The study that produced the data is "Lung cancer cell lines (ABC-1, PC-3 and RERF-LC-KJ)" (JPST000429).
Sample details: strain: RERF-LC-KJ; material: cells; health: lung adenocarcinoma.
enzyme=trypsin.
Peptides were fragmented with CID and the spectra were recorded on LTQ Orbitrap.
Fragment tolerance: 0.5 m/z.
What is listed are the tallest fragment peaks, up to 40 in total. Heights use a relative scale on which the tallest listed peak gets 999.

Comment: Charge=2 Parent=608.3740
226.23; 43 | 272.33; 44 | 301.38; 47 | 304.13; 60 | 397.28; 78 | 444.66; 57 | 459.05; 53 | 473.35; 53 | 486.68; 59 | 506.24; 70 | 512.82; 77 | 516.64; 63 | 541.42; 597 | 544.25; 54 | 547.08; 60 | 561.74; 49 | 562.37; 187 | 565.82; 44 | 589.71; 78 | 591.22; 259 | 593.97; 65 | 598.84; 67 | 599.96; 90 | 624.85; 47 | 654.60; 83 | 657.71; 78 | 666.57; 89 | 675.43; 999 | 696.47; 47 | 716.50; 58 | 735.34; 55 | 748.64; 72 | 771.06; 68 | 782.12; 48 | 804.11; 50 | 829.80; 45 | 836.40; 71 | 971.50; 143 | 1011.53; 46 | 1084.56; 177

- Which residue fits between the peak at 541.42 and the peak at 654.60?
  The gap is 113.18, which matches leucine or isoleucine (L/I), residue mass 113.08.

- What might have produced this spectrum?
  LLTSFLPAQLL
Conf.: 99%

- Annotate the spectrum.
  541.42 y5 | 654.60 y6 | 562.37 b5 | 675.43 b6 | 971.50 b9 | 1084.56 b10 | 397.28 b4-H2O | 544.25 b5-H2O

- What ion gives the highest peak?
  Ion b6 is the peak at m/z 675.43: the first 6 residues (LLTSFL), charge 1+.

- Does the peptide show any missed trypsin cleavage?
  No, none.